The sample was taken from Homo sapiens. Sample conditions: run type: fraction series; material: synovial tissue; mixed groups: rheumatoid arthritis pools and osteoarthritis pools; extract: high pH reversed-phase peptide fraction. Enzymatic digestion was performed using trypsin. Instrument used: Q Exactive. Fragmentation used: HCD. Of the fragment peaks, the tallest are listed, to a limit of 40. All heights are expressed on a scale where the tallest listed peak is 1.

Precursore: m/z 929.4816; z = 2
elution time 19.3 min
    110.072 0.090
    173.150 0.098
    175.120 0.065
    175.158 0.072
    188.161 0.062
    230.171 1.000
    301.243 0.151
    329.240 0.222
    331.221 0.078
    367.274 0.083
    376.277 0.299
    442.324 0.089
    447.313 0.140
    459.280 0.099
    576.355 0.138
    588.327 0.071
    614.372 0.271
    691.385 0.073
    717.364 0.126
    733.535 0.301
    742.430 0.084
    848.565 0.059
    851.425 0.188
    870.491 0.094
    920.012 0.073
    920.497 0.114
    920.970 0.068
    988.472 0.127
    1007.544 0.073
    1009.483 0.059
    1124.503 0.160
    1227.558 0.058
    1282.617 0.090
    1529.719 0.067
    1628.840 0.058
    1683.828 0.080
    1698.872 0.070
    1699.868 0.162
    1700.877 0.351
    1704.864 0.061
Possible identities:
#1 [TMT6plex]-VLGDQQHC[Carbamidomethyl]DEAK[TMT6plex] (prob. 99%)
Matched intensity: 56%
Backbone bonds with an ion: 10 of 11
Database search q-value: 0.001
Protein match: Large ribosomal subunit protein uL1 (RPL10A, P62906)
Position in protein: 67-78
Protein's organism: Homo sapiens
Cleavage: one end was not made by the enzyme
Order not fixed by the main ion series: G3-D4
Fragment ions: 110.072: immonium H; 230.171: tag ion; 301.243: a1; 329.240: b1; 376.277: y1; 442.324: b2; 447.313: y2; 576.355: y3; 614.372: b4; 691.385: y4; 742.430: b5; 870.491: b6; 920.970: precursor-NH3(2+); 988.472: y6; 1007.544: b7; 1227.558: y8-NH3; 1282.617: b9; 1529.719: y11